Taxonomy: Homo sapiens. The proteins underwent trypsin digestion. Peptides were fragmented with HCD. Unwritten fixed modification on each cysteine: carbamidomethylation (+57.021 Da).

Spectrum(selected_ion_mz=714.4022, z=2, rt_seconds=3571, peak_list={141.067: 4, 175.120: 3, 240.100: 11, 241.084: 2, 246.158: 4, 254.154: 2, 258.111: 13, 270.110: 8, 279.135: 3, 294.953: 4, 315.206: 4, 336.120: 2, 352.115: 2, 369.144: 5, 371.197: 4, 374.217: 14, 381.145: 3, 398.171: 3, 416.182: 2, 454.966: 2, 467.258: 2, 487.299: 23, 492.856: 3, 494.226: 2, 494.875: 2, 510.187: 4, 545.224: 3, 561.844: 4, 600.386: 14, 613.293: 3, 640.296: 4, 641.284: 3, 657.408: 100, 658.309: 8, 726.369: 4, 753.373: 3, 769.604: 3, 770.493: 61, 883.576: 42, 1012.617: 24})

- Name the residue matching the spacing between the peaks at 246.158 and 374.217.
  gap=128.059; residue=glutamine (Q); residue mass=128.059

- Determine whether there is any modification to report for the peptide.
  Negative.

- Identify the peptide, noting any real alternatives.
  GTEQELIGLLQAR (prob. 0.99)

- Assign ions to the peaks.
  m/z 657.408: y6
m/z 770.493: y7
m/z 883.576: y8
m/z 1012.617: y9
m/z 487.299: y4
m/z 600.386: y5
m/z 374.217: y3
m/z 258.111: internal EQ
m/z 240.100: internal EQ-H2O
m/z 270.110: b3-H2O
m/z 658.309: b6
m/z 246.158: y2
m/z 141.067: b2-H2O
m/z 561.844: y10-H2O++
m/z 640.296: b6-H2O
m/z 371.197: internal QEL
m/z 545.224: b5
m/z 398.171: b4-H2O
m/z 175.120: y1
m/z 641.284: b6-NH3
m/z 416.182: b4